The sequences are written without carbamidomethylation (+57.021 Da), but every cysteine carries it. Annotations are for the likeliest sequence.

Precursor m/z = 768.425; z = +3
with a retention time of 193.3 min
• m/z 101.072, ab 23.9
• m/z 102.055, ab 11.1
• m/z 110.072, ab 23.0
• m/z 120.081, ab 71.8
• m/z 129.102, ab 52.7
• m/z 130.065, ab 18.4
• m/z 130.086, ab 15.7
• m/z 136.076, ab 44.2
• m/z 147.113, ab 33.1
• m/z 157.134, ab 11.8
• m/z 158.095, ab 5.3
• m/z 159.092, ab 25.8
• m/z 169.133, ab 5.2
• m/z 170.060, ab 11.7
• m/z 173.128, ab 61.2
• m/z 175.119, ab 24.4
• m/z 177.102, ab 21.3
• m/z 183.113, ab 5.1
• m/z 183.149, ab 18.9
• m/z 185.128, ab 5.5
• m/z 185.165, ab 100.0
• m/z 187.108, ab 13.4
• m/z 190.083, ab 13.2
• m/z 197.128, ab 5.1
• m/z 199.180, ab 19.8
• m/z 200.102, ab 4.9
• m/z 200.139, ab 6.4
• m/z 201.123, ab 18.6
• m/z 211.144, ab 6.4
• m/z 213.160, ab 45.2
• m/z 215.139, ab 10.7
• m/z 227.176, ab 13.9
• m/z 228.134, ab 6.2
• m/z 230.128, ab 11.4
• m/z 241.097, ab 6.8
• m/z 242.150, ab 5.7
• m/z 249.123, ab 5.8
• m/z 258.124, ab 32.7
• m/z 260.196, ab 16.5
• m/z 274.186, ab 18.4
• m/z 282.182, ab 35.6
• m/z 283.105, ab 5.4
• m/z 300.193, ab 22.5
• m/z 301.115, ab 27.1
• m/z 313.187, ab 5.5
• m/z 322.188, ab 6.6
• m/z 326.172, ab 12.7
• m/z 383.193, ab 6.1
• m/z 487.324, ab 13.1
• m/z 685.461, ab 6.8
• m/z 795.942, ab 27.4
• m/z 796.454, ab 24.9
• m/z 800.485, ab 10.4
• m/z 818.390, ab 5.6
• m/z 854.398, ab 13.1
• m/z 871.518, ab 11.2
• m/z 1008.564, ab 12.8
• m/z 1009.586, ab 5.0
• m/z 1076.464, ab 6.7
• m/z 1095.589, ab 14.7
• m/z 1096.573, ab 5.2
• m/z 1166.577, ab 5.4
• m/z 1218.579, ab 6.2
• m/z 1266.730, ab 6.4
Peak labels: 101.07 -> immonium Q | 110.07 -> immonium H | 129.10 -> y1-H2O | 130.09 -> y1-NH3 | 147.11 -> y1 | 185.17 -> a2 | 213.16 -> b2 | 260.20 -> y2 | 282.18 -> b3-H2O | 300.19 -> b3 | 301.12 -> N[Deamidated]GQ internal | 313.19 -> VVN internal | 326.17 -> PLD internal | 383.19 -> PLDG internal | 487.32 -> y4 | 685.46 -> y6 | 795.94 -> y15 2+ | 800.49 -> y7 | 871.52 -> y8 | 1008.56 -> y9
Ranking:
* IVSIN[Deamidated]GQPLDGLSHADVVNLLK | 85%
* IVSINGQ[Deamidated]PLDGLSHADVVNLLK | 10%
Theoretical neutral mass: 2302.2533 Da
Matched intensity: 44%
Bonds covered: 10 of 21
Species: Homo sapiens
Neutral mass: 2302.253 Da
Order not fixed by the main ion series: I1-V2, I4-Q7, P8-S13, N19-L20

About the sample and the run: Derived from Homo sapiens. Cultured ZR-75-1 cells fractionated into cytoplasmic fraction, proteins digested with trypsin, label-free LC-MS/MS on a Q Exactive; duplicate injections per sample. Conditions of this sample: strain: ZR-75-1; material: cultured breast cancer cells; health: breast carcinoma cell line; method: label-free LC-MS/MS, Q Exactive. Enzymatic digestion was performed using trypsin. Peptide fragmentation: HCD.